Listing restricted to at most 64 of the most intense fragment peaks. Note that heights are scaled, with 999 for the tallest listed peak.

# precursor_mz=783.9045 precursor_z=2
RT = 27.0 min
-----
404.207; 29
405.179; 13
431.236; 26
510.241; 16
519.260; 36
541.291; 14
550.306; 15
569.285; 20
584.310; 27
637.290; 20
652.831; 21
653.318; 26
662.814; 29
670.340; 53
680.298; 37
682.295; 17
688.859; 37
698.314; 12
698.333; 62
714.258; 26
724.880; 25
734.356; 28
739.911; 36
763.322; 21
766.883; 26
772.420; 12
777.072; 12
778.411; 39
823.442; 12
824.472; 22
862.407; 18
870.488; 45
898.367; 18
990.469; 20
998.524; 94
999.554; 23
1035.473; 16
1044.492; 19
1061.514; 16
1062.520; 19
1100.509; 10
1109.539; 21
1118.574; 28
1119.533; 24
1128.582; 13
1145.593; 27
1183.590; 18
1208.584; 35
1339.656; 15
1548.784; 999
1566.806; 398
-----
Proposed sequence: QVGHFEPELVAGRGA
Assignment confidence: very high, 99%
Modified residues: none; Monoisotopic mass: 1565.7950 Da; Error: -0.4 ppm; Matched intensity: 33%; Bonds covered: 7 of 14; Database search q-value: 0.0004; Order not shown by the fragments: Q1-V2, G3-H4, E8-L9, A11-A15
Assigned peaks: 404.207 is b4-H2O+, 431.236 is y5+, 510.241 is b9-H2O++, 519.260 is b9++, 541.291 is a5+, 569.285 is b5+, 670.340 is y13++, 698.333 is b6+, 772.420 is y8+, 998.524 is y10+, 1118.574 is b10-H2O+, 1119.533 is b10-NH3+, 1128.582 is y11-NH3+, 1145.593 is y11+, 1339.656 is y13+, 1566.806 is p+

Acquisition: Species of origin: Chlamydomonas reinhardtii. Sample details: material: purified mitochondria; extract: immunoprecipitation eluate. Peptides were produced with trypsin as the protease. Instrument = Q Exactive.